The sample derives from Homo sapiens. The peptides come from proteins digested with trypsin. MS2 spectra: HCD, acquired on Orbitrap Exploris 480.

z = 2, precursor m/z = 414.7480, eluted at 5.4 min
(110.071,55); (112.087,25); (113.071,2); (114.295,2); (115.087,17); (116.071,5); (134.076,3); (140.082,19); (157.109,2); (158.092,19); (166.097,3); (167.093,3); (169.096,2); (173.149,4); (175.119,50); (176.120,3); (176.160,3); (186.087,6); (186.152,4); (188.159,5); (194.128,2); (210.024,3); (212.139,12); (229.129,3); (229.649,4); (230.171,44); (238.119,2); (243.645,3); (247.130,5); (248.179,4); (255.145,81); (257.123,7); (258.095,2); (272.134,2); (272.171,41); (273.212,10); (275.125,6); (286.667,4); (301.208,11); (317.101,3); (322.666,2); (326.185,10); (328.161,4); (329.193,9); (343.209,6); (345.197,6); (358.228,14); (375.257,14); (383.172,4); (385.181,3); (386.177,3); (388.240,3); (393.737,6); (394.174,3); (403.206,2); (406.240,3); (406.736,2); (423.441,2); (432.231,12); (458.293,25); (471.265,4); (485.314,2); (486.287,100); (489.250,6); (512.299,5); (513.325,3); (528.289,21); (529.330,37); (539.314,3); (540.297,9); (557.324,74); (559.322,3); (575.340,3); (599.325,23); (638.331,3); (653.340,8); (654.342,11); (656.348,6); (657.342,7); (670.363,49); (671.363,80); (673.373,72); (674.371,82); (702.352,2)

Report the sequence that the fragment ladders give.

Taking the precursor at m/z 414.7480 with its charge of 2+, we get a neutral mass of 827.481 Da.

y ions read from the C-terminal end; the starting point is water plus a proton (19.018):
y1 175.119: +156.101 = R
y2 272.171: +97.052 = P
y3 343.209: +71.038 = A
y? 471.265: +128.056 = a gap that may be Q, or A + G (this step gives no order)
y? 528.289: +57.024 = G
Spacing between the final y ion and MH+: 300.20 = A with the terminal +229.16

From the N-terminus, the b series, with one proton (1.007) as its origin:
b1 301.208: +300.201 = A with the terminal +229.16
b2 358.228: +57.020 = G
b? 486.287: +128.059 = a gap that may be Q, or A + G (this step gives no order)
b? 557.324: +71.037 = A
Beyond the last b ion, up to the whole peptide (MH+, less water): 253.15 = a gap that may be P + R (this step gives no order)

Together the steps give (+229.16)-AG{128.059}APR, with each open stretch written as its mass.

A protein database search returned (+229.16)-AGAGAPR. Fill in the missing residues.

AG accounts for the 128.059 gap (calc. 128.059).
The whole peptide comes to 827.482 Da, against 827.481 measured.

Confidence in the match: 90%
Peak annotations: [(112.087, "imm(R-NH3)"), (157.109, "y1-H2O"), (158.092, "y1-NH3"), (175.119, "y1"), (176.120, "y1 isotope"), (186.087, "GAG internal"), (230.171, "tag ion"), (255.145, "y2-NH3"), (257.123, "GAGA internal"), (272.171, "y2"), (273.212, "a1"), (301.208, "b1"), (326.185, "y3-NH3"), (343.209, "y3"), (358.228, "b2"), (458.293, "a4"), (471.265, "y5"), (486.287, "b4"), (528.289, "y6"), (529.330, "a5"), (539.314, "b5-H2O"), (557.324, "b5")]